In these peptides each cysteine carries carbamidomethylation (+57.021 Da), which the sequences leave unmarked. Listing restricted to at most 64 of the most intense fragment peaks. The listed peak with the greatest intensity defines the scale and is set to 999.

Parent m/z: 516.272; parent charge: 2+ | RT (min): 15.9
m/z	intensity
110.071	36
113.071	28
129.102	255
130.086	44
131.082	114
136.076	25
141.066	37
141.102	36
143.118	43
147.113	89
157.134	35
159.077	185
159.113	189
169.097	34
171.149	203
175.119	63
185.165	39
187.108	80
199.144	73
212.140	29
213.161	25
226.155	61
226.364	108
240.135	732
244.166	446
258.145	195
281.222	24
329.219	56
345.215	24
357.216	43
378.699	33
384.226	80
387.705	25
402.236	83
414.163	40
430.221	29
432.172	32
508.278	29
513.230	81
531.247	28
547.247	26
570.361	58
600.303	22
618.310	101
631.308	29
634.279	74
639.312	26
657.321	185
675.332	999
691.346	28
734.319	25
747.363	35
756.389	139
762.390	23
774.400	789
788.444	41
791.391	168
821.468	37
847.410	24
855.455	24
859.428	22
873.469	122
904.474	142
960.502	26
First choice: ASVVGTDGTPK (99%)
Modified residues: none | Molecular formula: C43H74N12O17 | Monoisotopic mass: 1030.5295 Da | Cleavages seen: 9 of 10 | From protein: Signal-induced proliferation-associated 1-like protein 1 (SIPA1L1, O43166) | Position in protein: 18-28 | Measured neutral mass: 1030.529 Da
Assigned peaks: 147.113 (y1); 244.166 (y2); 345.215 (y3); 402.236 (y4); 618.310 (y6); 675.332 (y7); 774.400 (y8); 387.705 (y8 2+); 873.469 (y9); 960.502 (y10); 159.077 (b2); 258.145 (b3); 357.216 (b4); 129.102 (y1-H2O); 130.086 (y1-NH3); 226.155 (y2-H2O); 384.226 (y4-H2O); 600.303 (y6-H2O); 657.321 (y7-H2O); 756.389 (y8-H2O); 378.699 (y8-H2O 2+); 855.455 (y9-H2O); 141.066 (b2-H2O); 240.135 (b3-H2O); 131.082 (a2); 329.219 (a4); 159.113 (internal-SV-CO); 169.097 (internal-SV-H2O); 171.149 (internal-VV-CO); 187.108 (internal-SV); 199.144 (internal-VV)

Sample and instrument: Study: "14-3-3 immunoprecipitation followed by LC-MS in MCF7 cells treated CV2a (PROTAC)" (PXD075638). The specimen is from Homo sapiens. The sample: strain: MCF7; material: cells; extract: pan-14-3-3 immunoprecipitation. Proteolytic enzyme: trypsin. The peptide ions were fragmented by HCD; the mass spectrometer was Orbitrap Exploris 480.